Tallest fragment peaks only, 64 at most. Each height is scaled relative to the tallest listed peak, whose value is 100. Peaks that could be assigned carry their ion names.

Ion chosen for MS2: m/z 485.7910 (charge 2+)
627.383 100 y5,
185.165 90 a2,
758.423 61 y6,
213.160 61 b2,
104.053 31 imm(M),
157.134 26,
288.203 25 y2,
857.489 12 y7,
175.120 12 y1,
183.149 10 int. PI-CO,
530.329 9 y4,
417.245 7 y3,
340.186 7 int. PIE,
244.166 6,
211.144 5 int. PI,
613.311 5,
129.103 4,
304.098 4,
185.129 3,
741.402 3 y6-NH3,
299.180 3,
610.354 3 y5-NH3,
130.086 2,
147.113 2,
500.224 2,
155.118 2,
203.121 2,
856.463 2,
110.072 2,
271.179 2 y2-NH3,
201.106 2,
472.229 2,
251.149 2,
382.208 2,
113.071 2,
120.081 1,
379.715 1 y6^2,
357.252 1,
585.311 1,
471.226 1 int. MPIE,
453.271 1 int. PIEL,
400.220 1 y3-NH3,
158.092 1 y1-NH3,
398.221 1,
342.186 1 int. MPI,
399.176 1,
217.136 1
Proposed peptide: IVMPIELR
Match confidence: 99%
Also possible: none found
Modified residues: none | Formula: C44H79N11O11S | Calculated monoisotopic mass: 969.5681 Da | Precursor mass error: -0.7 ppm | Matched intensity: 85% | Cleavages seen: 7 of 7 | Protein match: Putative transition state regulator Abh (abh, P39758) | Neutral mass: 969.567 Da

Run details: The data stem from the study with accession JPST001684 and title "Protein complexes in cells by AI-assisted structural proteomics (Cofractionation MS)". Species: Bacillus subtilis subsp. subtilis str. 168. Experimental condition: strain: 168. The protein sample was treated with trypsin for digestion. Instrument | Q Exactive.